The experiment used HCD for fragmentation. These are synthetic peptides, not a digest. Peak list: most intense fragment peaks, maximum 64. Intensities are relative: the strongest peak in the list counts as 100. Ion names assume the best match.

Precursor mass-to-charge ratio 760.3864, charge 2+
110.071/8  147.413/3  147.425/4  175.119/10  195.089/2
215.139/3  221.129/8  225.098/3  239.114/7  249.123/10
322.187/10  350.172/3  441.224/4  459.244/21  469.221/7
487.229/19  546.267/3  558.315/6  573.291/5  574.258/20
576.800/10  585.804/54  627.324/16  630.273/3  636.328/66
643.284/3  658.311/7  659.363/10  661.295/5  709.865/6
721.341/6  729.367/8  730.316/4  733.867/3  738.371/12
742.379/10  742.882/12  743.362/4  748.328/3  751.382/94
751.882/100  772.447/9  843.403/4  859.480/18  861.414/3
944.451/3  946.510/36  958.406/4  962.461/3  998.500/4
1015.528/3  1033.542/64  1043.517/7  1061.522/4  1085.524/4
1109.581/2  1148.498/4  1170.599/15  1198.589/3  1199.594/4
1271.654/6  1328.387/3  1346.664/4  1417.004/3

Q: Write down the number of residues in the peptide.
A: Residues: 13.

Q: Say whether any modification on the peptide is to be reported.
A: No, nothing to report.

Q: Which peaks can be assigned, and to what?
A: 175.119 -> y(1) | 322.187 -> y(2) | 459.244 -> y(3) | 558.315 -> y(4) | 659.363 -> y(5) | 772.447 -> y(6) | 859.480 -> y(7) | 946.510 -> y(8) | 1033.542 -> y(9) | 1170.599 -> y(10) | 585.804 -> y(10) 2+ | 1271.654 -> y(11) | 636.328 -> y(11) 2+ | 709.865 -> y(12) 2+ | 249.123 -> b(2) | 350.172 -> b(3) | 487.229 -> b(4) | 574.258 -> b(5) | 661.295 -> b(6) | 748.328 -> b(7) | 861.414 -> b(8) | 962.461 -> b(9) | 1061.522 -> b(10) | 1198.589 -> b(11) | 1015.528 -> y(9)-H2O | 576.800 -> y(10)-H2O 2+ | 627.324 -> y(11)-H2O 2+ | 469.221 -> b(4)-H2O | 643.284 -> b(6)-H2O | 730.316 -> b(7)-H2O | 843.403 -> b(8)-H2O | 944.451 -> b(9)-H2O | 1043.517 -> b(10)-H2O | 221.129 -> a(2) | 546.267 -> a(5) | 751.382 -> precursor-H2O 2+ | 751.882 -> precursor-NH3 2+ | 215.139 -> internal-LT | 225.098 -> internal-HS | 239.114 -> internal-TH | 110.071 -> imm(H) | 1199.594 -> b(11) isotope

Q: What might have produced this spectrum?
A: TFTHSSSLTVHFR
Match probability: 99%

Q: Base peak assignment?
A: m/z 751.882: precursor-NH3 2+, the whole peptide after loss of ammonia.